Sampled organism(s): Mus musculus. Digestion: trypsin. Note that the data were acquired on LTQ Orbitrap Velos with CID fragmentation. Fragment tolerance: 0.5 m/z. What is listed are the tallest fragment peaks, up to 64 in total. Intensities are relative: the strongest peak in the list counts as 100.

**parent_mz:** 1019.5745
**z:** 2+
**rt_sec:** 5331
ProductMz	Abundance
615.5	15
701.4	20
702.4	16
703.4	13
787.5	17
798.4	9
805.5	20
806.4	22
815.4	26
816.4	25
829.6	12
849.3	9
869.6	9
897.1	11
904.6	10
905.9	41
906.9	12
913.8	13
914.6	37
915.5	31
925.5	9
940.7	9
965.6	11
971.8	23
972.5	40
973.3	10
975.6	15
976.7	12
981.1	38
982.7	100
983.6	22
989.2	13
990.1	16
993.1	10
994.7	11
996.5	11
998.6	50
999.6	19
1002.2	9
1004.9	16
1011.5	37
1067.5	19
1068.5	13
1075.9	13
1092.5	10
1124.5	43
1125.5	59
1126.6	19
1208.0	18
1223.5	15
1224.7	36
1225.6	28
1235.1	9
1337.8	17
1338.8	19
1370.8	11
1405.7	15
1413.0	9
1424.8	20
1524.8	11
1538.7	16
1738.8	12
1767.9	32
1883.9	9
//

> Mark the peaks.
701.4 y6; 1067.5 y10; 1124.5 y11 +G; 1223.5 y12 +V; 869.6 y17++; 615.5 b4; 815.4 b6 +SL; 914.6 b7 +V; 971.8 b8 +G; 1125.5 b10 +GP; 1224.7 b11 +V; 1337.8 b12 +I; 1405.7 y14-H2O; 798.4 b6-NH3; 787.5 a6; 1068.5 y10 isotope; 1126.6 b10 isotope; 1225.6 b11 isotope

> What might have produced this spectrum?
[+229.1629]-ASLNSLVGGPVIWGGEPR
Match confidence: high, 99%
Not ruled out: nothing close

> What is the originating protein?
Acyl-coenzyme A thioesterase 3 (Acot3, Q9QYR7), residues 383 to 400; it is shared, with other genes numbering 1.

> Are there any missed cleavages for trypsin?
None present.